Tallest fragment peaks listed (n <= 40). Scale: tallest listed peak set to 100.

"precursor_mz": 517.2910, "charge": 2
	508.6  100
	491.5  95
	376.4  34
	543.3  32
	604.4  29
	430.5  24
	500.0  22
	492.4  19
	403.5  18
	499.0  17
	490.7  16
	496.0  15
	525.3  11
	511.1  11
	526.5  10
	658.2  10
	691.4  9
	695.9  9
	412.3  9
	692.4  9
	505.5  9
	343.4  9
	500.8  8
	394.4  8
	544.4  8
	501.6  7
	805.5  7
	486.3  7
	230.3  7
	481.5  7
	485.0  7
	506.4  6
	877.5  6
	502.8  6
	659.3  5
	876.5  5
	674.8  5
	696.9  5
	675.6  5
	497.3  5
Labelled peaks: y1 +K[+229.1629] = 376.4; y2 +D = 491.5; y3 +L = 604.4; y4 +S = 691.4; y5 +N = 805.5; y5^2+ = 403.5; b3 +IDN = 343.4; b5 +SL = 543.3; b6 +D = 658.2; y5-H2O^2+ = 394.4; b4-H2O = 412.3; b5-H2O = 525.3; parent-H2O^2+ = 508.6; y2 M+1 = 492.4; b5 M+1 = 544.4; b6 M+1 = 659.3
Candidate: IDNSLDK[+229.1629] [strong]
Modifications: a TMT 6/10/11-plex tag on K7; Elemental formula: C41[13C]4H77N10[15N]O16; Mass error: +2.0 ppm; Matched intensity: 64%; Bonds covered: 5 of 6; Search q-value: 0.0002; Neutral mass: 1032.567 Da; Order not fixed by the main ion series: I1-D2

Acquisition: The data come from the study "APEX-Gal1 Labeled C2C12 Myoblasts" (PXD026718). Source species: Mus musculus. Experimental condition: strain: C2C12; material: myoblast cells; treatment: APEX-galectin-1 proximity labeling; extract: streptavidin enrichment of biotinylated proteins. Cleaved with trypsin. Data were collected with CID fragmentation on Orbitrap Fusion. Fragment masses are of low resolution, good to about 0.5 m/z.